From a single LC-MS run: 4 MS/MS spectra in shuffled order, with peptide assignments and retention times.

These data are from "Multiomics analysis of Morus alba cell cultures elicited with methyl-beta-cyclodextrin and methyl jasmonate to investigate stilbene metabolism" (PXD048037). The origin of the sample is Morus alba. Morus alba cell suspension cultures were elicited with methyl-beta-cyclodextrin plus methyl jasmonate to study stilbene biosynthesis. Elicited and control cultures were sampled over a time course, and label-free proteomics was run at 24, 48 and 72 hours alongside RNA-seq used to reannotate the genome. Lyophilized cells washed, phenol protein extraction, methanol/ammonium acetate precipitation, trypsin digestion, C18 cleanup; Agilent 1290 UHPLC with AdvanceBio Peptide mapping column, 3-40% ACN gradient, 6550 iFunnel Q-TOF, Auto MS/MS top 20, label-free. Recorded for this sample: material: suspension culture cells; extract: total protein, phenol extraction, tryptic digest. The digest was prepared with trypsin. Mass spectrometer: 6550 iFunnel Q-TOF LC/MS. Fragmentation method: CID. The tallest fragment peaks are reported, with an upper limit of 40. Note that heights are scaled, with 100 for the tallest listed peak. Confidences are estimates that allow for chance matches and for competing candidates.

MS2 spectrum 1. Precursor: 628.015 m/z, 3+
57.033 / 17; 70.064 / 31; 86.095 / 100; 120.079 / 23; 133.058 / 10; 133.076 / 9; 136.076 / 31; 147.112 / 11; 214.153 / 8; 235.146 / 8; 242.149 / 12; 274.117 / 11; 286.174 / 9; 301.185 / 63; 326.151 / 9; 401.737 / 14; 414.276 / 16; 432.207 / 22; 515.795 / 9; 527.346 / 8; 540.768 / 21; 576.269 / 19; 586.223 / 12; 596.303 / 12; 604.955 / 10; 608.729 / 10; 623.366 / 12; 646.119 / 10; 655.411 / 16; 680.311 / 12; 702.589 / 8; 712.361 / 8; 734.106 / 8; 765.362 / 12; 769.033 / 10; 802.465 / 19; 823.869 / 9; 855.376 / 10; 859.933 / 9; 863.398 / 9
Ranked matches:
- GFKDQIYDIFQLLPGK - probable, 90%
Ions assigned: Imm-L/I = 86.095, y3 = 301.185, Imm-P = 70.064, Imm-Y = 136.076, Imm-F = 120.079, b9^2+ = 540.768, y7 = 802.465, b5 = 576.269, y4 = 414.276, y6 = 655.411, y7^2+ = 401.737, internal-QI = 242.149, y1 = 147.112, y9^2+ = 515.795, b15-NH3^2+ = 859.933, internal-QI-CO = 214.153, y5 = 527.346
RT: 108.7 min

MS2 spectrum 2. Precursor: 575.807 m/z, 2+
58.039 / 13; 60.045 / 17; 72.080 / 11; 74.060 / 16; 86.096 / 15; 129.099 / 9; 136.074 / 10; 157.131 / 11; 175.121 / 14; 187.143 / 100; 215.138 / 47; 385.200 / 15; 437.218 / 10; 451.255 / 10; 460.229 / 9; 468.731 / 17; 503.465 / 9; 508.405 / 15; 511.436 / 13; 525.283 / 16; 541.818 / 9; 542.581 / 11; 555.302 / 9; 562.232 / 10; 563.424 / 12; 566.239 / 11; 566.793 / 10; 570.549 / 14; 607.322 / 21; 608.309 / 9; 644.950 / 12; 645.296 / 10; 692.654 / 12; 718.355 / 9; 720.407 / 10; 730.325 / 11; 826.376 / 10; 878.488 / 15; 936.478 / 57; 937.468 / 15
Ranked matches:
- TLSELGLFDR - confident, 99%
Ions assigned: a2 = 187.143, y8 = 936.478, b2 = 215.138, y5 = 607.322, Imm-S = 60.045, a1 = 74.060, y9^2+ = 525.283, Imm-L/I = 86.096, y1 = 175.121, prec-H2O^2+ = 566.793, y6 = 720.407, y3 = 437.218, y8-NH3^2+ = 460.229
RT: 71.5 min

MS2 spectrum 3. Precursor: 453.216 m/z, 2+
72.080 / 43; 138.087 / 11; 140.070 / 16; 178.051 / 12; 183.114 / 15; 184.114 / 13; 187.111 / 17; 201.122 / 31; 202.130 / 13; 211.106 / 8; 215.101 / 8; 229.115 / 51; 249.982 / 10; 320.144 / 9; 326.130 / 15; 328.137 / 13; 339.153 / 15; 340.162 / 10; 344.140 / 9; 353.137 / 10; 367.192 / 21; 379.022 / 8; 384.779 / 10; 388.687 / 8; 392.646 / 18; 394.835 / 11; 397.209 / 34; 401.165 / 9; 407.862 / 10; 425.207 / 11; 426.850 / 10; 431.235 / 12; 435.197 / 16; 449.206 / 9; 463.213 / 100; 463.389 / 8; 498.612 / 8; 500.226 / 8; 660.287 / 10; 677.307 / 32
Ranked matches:
- EVDVGSDGK - probable, 95%
Ions assigned: y5 = 463.213, b2 = 229.115, Imm-V = 72.080, a2 = 201.122, y7^2+ = 339.153, b3-H2O = 326.130, b3 = 344.140, b5 = 500.226, y8^2+ = 388.687, internal-VD = 215.101, b2-H2O = 211.106
RT: 8.7 min

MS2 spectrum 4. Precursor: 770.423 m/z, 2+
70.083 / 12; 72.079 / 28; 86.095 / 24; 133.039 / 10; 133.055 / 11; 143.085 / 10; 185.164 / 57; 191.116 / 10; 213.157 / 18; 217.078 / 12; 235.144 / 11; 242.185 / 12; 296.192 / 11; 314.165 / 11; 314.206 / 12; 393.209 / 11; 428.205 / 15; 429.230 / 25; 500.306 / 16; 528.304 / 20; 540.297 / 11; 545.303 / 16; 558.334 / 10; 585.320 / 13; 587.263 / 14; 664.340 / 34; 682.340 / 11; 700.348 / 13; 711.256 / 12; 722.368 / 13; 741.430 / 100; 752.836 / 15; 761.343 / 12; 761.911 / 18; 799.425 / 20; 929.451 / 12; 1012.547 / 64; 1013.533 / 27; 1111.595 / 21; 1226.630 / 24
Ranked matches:
- VLTDVGDVPVQEIR - confident, 99%
Ions assigned: y6 = 741.430, y9 = 1012.547, a2 = 185.164, y12^2+ = 664.340, Imm-V = 72.079, b4 = 429.230, Imm-L/I = 86.095, y11 = 1226.630, y10 = 1111.595, b8 = 799.425, b5 = 528.304, b2 = 213.157, prec-NH3^2+ = 761.911, a5 = 500.306, y4 = 545.303, b6 = 585.320, b7 = 700.348, internal-TD = 217.078, b3 = 314.206, b3-H2O = 296.192, b7-H2O = 682.340
RT: 63.3 min